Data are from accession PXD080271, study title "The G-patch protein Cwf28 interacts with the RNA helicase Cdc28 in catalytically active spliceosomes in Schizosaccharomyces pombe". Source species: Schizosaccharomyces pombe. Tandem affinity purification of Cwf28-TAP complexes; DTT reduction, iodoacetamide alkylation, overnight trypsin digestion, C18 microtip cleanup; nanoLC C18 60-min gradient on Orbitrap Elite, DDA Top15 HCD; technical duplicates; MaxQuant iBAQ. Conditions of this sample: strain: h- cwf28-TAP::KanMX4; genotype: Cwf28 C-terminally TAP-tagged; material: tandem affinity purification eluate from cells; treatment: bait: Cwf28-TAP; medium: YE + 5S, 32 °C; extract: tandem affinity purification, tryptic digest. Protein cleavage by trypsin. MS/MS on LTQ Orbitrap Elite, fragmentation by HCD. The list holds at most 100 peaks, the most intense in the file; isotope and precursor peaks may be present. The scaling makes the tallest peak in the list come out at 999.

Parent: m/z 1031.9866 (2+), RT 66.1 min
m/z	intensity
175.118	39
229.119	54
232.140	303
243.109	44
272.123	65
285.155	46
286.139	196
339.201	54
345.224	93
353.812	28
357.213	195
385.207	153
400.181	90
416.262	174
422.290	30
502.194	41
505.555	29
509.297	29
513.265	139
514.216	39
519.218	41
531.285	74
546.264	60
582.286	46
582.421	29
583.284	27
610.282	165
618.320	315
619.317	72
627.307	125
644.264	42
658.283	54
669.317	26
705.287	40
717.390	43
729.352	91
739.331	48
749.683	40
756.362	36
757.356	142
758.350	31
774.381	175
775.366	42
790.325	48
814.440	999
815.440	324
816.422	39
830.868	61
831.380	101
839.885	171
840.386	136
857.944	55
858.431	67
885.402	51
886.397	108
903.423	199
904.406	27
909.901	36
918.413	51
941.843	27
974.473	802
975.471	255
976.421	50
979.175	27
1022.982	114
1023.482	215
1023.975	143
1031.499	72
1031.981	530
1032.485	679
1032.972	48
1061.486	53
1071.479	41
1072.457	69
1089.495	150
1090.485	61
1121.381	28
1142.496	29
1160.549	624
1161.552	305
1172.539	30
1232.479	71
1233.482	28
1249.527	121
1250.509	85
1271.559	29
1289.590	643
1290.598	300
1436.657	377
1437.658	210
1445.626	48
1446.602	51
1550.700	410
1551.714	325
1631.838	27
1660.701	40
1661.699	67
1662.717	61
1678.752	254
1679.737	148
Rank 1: IDGVQNFEWC(cam)PVSDALGR
How sure: 99%
Modifications: carbamidomethylation on C10 | Elemental formula: C90H135N25O29S | Backbone bonds with an ion: 16 of 17 | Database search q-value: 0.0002 | Protein: Eukaryotic translation initiation factor 3 subunit B (SPAC25G10.08, Q10425) | Organism: Schizosaccharomyces pombe
Annotated peaks:
- 175.12: y1
- 229.12: b2
- 232.14: y2
- 243.11: internal QN
- 272.12: internal DGV
- 285.16: internal GVQ
- 286.14: b3
- 345.22: y3
- 357.21: a4
- 385.21: b4
- 400.18: internal DGVQ
- 416.26: y4
- 513.27: b5
- 519.22: internal QNFE
- 531.29: y5
- 610.28: b6-NH3
- 618.32: y6
- 627.31: b6
- 717.39: y7
- 756.36: b7-H2O
- 757.36: b7-NH3
- 774.38: b7
- 814.44: y8
- 815.44: y8 13C
- 830.87: y14-H2O++
- 831.38: y14-NH3++
- 839.89: y14++
- 840.39: y14++ 13C
- 885.40: b8-H2O
- 886.40: b8-NH3
- 903.42: b8
- 974.47: y9
- 975.47: y9 13C
- 1022.98: precursor-H2O++
- 1023.48: precursor-NH3++
- 1023.98: precursor-NH3++ 13C
- 1031.98: precursor++
- 1032.49: precursor++ 13C
- 1071.48: b9-H2O
- 1089.50: b9
- 1160.55: y10
- 1161.55: y10 13C
- 1249.53: b10
- 1289.59: y11
- 1290.60: y11 13C
- 1436.66: y12
- 1437.66: y12 13C
- 1550.70: y13
- 1551.71: y13 13C
- 1678.75: y14